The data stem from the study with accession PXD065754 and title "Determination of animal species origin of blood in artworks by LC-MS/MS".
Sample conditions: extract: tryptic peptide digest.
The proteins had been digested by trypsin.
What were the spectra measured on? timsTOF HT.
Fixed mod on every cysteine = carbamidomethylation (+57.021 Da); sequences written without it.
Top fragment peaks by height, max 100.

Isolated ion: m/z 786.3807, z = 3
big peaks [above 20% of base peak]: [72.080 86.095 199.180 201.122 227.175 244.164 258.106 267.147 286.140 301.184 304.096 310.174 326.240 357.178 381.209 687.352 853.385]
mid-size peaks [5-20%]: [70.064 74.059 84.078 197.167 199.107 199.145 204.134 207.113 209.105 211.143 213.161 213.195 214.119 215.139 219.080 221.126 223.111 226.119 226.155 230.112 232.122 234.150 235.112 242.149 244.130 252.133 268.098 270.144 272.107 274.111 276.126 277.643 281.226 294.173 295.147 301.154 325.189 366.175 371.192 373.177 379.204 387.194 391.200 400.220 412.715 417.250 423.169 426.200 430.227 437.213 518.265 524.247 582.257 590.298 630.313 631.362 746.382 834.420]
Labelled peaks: 74.059 -> y1^2 | 310.174 -> y2 | 381.209 -> y3 | 518.265 -> y4 | 631.362 -> y5 | 746.382 -> y6 | 242.149 -> b3 | 379.204 -> b4 | 853.385 -> b8 | 70.064 -> immonium P | 72.080 -> immonium V | 86.095 -> immonium L/I
Leading candidate: AVAHMDDLPTAMSALSDLHAYK
P(correct): 80%
Observed mass: 2356.120 Da